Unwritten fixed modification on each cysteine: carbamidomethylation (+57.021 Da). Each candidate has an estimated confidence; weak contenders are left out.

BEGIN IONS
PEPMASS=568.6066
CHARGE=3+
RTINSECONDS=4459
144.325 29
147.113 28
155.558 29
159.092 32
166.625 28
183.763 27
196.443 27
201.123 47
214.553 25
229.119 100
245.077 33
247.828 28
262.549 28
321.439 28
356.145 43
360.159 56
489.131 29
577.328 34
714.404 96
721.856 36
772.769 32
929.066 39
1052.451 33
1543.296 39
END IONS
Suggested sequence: VEMIDEGSEPEEVIK - strong
Chemical formula: C72H118N16O29S
Theoretical neutral mass: 1702.7971 Da
Precursor error: +0.5 ppm
Bonds covered: 4 of 14
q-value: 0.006
Source protein: Scinderin like a (scinla, A0A671V506)
Protein's organism: Sparus aurata
Neutral mass: 1702.798 Da
Residues the ladder does not order: V1-E2, I4-E9, P10-I14
Annotated peaks: 229.119 b2 | 714.404 y6 | 360.159 b3 | 201.123 a2 | 356.145 EPE internal | 147.113 y1

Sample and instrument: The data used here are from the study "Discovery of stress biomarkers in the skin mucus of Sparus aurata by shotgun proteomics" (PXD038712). The sample material stems from Sparus aurata. Experimental condition: material: skin mucus; treatment: hypoxia. enzyme=trypsin. These spectra were measured on Q Exactive.